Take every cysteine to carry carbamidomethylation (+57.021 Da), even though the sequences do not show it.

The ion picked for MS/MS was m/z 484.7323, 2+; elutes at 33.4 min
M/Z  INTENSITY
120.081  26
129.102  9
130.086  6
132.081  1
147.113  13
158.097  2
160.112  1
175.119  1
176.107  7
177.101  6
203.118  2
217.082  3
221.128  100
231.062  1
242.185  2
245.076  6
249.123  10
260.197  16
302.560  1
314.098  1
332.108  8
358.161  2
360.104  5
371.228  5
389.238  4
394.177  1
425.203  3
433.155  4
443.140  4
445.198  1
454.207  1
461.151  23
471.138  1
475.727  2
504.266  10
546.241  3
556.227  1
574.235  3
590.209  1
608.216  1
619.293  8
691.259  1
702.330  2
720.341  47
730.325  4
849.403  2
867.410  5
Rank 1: TFTDDEIK, secure
PTMs: none
Formula: C42H65N9O17
Cleavages seen: 7 of 7
Protein: Fatty acid-binding protein, muscle (GEV33_010106, A0A8J6HDJ3)
Location: 112-119
Order not fixed by the main ion series: none
Identified fragments: 221.128 a2; 720.341 y6; 120.081 F immonium; 461.151 internal TDDE; 260.197 y2; 147.113 y1; 249.123 b2; 504.266 y4; 129.102 y1-H2O; 619.293 y5; 332.108 internal TDD; 245.076 internal DE; 130.086 y1-NH3; 371.228 y3-H2O; 867.410 y7; 360.104 internal DDE; 389.238 y3; 217.082 internal TD; 425.203 y7-H2O++; 849.403 y7-H2O; 358.161 internal DEI; 702.330 y6-H2O; 242.185 y2-H2O; 475.727 precursor-H2O++; 691.259 b6-H2O; 314.098 internal TDD-H2O; 231.062 internal DD

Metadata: The origin of the sample is Tenebrio molitor. The study profiles the proteomes of adult yellow mealworm gonads to follow reproductive ageing. Ovaries and testes were taken from one eclosion cohort at 1, 20 and 50 days after eclosion: newly emerged adults, peak oviposition and post-peak. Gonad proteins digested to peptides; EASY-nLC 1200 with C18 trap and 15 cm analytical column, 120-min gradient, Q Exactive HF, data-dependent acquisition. Digestion enzyme: trypsin. The spectra come from Q Exactive HF, and fragmentation was by HCD.